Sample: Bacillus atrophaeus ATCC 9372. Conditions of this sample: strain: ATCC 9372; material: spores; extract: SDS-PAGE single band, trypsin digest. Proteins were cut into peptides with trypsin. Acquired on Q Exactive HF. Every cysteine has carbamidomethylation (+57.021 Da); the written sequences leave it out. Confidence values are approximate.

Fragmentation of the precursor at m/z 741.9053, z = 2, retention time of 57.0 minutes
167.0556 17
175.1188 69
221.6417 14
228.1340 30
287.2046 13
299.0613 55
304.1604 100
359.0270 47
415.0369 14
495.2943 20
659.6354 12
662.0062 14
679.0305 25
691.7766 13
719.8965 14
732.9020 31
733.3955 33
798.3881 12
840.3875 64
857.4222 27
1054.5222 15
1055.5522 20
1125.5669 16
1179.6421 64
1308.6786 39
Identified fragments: {"175.1188": "y1", "304.1604": "y2", "857.4222": "y7", "228.1340": "b3", "1179.6421": "b12", "1308.6786": "b13", "840.3875": "y7-NH3", "1054.5222": "y9-NH3", "1125.5669": "y10-NH3", "495.2943": "b6-H2O", "732.9020": "p-H2O++", "733.3955": "p-NH3++"}
First choice: GGLIATLPGRNEER, highly likely
Calculated monoisotopic mass: 1481.7950 Da | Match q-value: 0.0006 | Order not fixed by the main ion series: G1-L3, I4-L7, P8-E12